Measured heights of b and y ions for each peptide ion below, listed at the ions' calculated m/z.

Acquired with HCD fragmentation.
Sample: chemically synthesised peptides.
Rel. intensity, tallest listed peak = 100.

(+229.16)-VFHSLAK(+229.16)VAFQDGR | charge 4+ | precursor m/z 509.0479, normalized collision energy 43
- 175.119|10 [y1]
- 232.140|84 [y2]
- 307.187|46 [b3++]
- 329.239|72 [b1]
- 347.167|7 [y3]
- 350.703|40 [b4++]
- 407.245|4 [b5++]
- 414.597|9 [b7+++]
- 442.763|4 [b6++]
- 447.620|2 [b8+++]
- 475.226|5 [y4]
- 476.307|100 [b2]
- 575.333|6 [y8++]
- 610.851|15 [y9++]
- 613.366|7 [b3]
- 621.392|2 [b7++]
- 622.294|10 [y5]
- 667.393|7 [y10++]
- 693.331|11 [y6]
- 700.398|3 [b4]
- 710.909|8 [y11++]
- 792.400|6 [y7]

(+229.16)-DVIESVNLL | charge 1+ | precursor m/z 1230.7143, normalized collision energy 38
- 345.197|96 [b1]
- 444.266|100 [b2]
- 557.350|59 [b3]
- 686.392|83 [b4]
- 773.424|64 [b5]
- 872.493|14 [b6]
- 986.536|21 [b7]
- 1099.620|3 [b8]

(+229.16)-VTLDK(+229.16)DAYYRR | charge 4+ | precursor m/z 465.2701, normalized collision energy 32
- 175.119|12 [y1]
- 247.645|2 [y3++]
- 329.177|3 [y4++]
- 329.239|6 [b1]
- 364.696|84 [y5++]
- 400.894|14 [y7+++]
- 422.209|1 [y6++]
- 430.286|10 [b2]
- 439.237|1 [y8+++]
- 494.283|3 [y3]
- 508.331|7 [b5++]
- 510.614|6 [y10+++]
- 543.370|5 [b3]
- 561.987|10 [b10+++]
- 565.845|100 [b6++]
- 600.838|3 [y7++]
- 601.363|13 [b7++]
- 657.347|2 [y4]
- 658.397|16 [b4]
- 682.895|4 [b8++]
- 714.893|2 [y9++]
- 728.384|2 [y5]
- 764.427|3 [b9++]
- 765.417|6 [y10++]

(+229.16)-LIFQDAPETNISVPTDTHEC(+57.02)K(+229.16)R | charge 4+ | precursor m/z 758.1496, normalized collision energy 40
- 175.119|12 [y1]
- 343.254|32 [b1]
- 346.707|2 [y3++]
- 456.338|51 [b2]
- 458.233|2 [y9+++]
- 479.758|4 [y5++]
- 530.282|41 [y6++]
- 532.377|2 [y2]
- 587.795|8 [y7++]
- 603.407|27 [b3]
- 638.319|5 [y8++]
- 686.846|97 [y9++]
- 692.407|7 [y3]
- 731.465|13 [b4]
- 736.380|20 [y10++]
- 779.896|36 [y11++]
- 821.450|4 [y4]
- 836.438|10 [y12++]
- 846.492|100 [b5]
- 893.459|6 [y13++]
- 917.529|64 [b6]
- 943.983|4 [y14++]
- 958.509|5 [y5]
- 1059.557|12 [y6]
- 1143.625|6 [b8]
- 1174.584|3 [y7]
- 1275.631|3 [y8]
- 1358.715|5 [b10]
- 1372.684|27 [y9]
- 1471.752|2 [y10]
- 1558.785|2 [y11]

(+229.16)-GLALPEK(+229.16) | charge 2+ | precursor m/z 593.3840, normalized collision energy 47
- 287.192|56 [b1]
- 376.276|43 [y1]
- 400.276|76 [b2]
- 471.313|100 [b3]
- 505.318|7 [y2]
- 584.397|21 [b4]
- 602.371|45 [y3]
- 715.455|5 [y4]
- 786.492|2 [y5]

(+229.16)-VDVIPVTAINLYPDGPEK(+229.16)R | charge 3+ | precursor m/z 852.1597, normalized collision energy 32
- 266.692|8 [y2++]
- 408.250|100 [y5++]
- 444.266|15 [b2]
- 514.290|15 [y7++]
- 543.334|15 [b3]
- 656.418|54 [b4]
- 815.494|23 [y5]
- 950.031|23 [y15++]
- 1024.624|8 [b8]
- 1027.573|38 [y7]
- 1190.637|15 [y8]

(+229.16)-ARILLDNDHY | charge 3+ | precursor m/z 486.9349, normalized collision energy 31
- 182.081|3 [y1]
- 229.158|2 [b2++]
- 319.140|4 [y2]
- 342.242|1 [b4++]
- 456.297|16 [b6++]
- 513.319|7 [b7++]
- 548.210|2 [y4]
- 570.832|100 [b8++]
- 639.362|6 [b9++]
- 663.237|3 [y5]
- 776.321|2 [y6]
- 1140.657|3 [b8]

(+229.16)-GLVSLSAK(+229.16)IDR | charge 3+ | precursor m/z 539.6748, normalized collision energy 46
- 175.119|100 [y1]
- 287.192|39 [b1]
- 290.146|8 [y2]
- 400.276|59 [b2]
- 403.230|7 [y3]
- 416.266|2 [y5++]
- 459.782|4 [y6++]
- 499.344|46 [b3]
- 516.324|19 [y7++]
- 559.840|4 [y8++]
- 586.376|54 [b4]
- 607.897|6 [b8++]
- 609.374|5 [y9++]
- 699.460|12 [b5]
- 721.953|5 [b10++]
- 760.488|2 [y4]
- 786.492|15 [b6]
- 831.525|3 [y5]
- 857.529|10 [b7]
- 918.557|10 [y6]
- 1031.641|5 [y7]
- 1118.673|15 [y8]
- 1217.741|4 [y9]

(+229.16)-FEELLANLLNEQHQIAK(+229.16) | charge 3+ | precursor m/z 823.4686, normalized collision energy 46
- 376.276|40 [y1]
- 377.239|17 [b1]
- 413.261|2 [y5++]
- 447.313|62 [y2]
- 506.281|29 [b2]
- 560.397|40 [y3]
- 635.324|94 [b3]
- 688.456|21 [y4]
- 748.408|100 [b4]
- 825.514|7 [y5]
- 861.492|51 [b5]
- 932.529|34 [b6]
- 1046.572|30 [b7]
- 1159.656|5 [b8]
- 1272.740|1 [b9]

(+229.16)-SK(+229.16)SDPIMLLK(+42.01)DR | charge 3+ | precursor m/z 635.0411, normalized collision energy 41
- 175.119|19 [y1]
- 290.146|2 [y2]
- 317.202|2 [b1]
- 337.734|2 [b2++]
- 381.250|3 [b3++]
- 438.763|100 [b4++]
- 460.251|3 [y3]
- 487.290|5 [b5++]
- 543.832|11 [b6++]
- 573.336|4 [y4]
- 609.352|9 [b7++]
- 665.894|3 [b8++]
- 686.420|4 [y5]
- 817.460|6 [y6]
- 876.519|3 [b4]
- 930.544|1 [y7]
- 1027.597|21 [y8]